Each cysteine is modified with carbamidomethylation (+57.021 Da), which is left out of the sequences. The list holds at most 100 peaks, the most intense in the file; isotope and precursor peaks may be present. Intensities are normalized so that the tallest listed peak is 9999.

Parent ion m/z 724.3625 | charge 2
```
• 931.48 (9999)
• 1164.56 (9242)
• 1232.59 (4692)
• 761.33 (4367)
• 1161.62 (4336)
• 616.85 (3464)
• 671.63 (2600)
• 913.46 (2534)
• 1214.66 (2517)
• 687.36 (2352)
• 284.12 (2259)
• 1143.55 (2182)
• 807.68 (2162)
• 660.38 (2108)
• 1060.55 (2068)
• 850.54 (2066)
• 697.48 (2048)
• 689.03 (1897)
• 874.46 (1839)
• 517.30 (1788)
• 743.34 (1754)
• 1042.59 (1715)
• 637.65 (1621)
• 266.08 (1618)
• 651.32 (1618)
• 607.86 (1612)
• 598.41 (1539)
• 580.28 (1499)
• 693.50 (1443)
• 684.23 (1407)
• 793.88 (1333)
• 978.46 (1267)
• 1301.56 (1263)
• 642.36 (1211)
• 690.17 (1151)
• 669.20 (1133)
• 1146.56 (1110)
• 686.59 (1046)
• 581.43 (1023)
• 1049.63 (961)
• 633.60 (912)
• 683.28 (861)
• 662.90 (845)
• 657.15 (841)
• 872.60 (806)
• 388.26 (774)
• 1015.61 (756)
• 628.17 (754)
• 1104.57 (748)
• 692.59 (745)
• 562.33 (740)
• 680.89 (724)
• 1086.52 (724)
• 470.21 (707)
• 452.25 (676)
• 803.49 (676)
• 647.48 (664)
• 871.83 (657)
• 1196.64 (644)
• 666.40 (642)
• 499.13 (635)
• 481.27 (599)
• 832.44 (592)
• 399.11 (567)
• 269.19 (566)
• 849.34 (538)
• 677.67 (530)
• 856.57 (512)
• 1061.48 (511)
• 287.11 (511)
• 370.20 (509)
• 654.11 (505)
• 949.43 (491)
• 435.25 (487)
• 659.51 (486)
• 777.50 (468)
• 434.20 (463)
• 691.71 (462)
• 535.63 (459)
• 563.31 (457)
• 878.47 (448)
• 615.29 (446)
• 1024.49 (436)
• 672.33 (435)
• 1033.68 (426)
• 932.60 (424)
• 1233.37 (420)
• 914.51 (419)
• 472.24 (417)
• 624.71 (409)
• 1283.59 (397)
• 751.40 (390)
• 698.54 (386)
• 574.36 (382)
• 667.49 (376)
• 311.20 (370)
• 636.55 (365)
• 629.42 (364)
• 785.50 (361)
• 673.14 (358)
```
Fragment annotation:
y2	284.12
y3	399.11
y4	470.21
y5	598.41
y6	761.33
y7	874.46
y8	931.48
y9	1060.55
y10	1161.62
y11	1232.59
y11++	616.85
y12++	680.89
b3	287.11
b4	388.26
b5	517.30
b6	574.36
b7	687.36
b8	850.54
b9	978.46
b10	1049.63
b11	1164.56
b12	1301.56
b12++	651.32
y2-H2O	266.08
y4-H2O	452.25
y5-H2O	580.28
y6-H2O	743.34
y8-H2O	913.46
y10-H2O	1143.55
b3-H2O	269.19
b4-H2O	370.20
b8-H2O	832.44
b11-H2O	1146.56
b12-H2O	1283.59
y8 M+1	932.60
y9 M+1	1061.48
Putative IDs: {"SKATEGLYQAN[+0.9840]HK": "99%"}
Mods: deamidation on N11; Calculated monoisotopic mass: 1446.7103 Da; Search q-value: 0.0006; Organism: Mus musculus

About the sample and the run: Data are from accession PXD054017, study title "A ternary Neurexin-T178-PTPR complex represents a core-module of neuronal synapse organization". Species in the dataset: Mus musculus and Rattus norvegicus. Sample conditions: material: brain membrane fraction; treatment: affinity purification with anti-GBRG2; method: Orbitrap Elite, CID top10. Protease for the digest: trypsin. Expect fragment mass errors of up to 0.5 m/z.